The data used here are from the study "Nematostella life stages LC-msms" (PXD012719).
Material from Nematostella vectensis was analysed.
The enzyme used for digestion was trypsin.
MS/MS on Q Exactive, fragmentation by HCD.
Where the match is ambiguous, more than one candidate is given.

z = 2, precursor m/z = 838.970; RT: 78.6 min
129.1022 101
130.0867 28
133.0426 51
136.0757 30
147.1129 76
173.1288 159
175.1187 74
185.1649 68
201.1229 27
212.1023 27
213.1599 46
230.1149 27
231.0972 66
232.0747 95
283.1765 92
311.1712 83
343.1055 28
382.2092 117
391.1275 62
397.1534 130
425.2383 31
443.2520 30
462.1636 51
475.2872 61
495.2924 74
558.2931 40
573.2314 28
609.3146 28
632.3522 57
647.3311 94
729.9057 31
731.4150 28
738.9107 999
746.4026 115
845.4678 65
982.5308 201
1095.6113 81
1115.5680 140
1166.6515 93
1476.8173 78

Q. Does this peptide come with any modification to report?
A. No, none.

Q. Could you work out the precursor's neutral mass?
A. Subtract 1.00728 from the m/z and multiply the result by 2: 1675.925 Da.

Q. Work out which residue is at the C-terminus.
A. Lysine, symbol K.

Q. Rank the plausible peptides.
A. SLPGGVAIHVVGDNTLK
Confidence: 99%

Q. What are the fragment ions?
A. y15++ (738.9107), y9 (982.5308), a2 (173.1288), int(PGGVA) (382.2092), y7 (746.4026), y1-H2O (129.1022), y6 (647.3311), y11 (1166.6515), int(PGGV) (311.1712), y10 (1095.6113), y15 (1476.8173), y1 (147.1129), int(PGGVAI) (495.2924), y8 (845.4678), y4 (475.2872), y15-H2O++ (729.9057), y1-NH3 (130.0867), int(PGG) (212.1023), b2 (201.1229)

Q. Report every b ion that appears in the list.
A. b2.

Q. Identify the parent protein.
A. THD domain-containing protein (NEMVEDRAFT_v1g200880, A7RR53), residues 401 to 417.

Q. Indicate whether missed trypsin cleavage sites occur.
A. It has none.

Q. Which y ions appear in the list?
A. y1, y4, y6, y7, y8, y9, y10, y11 and y15.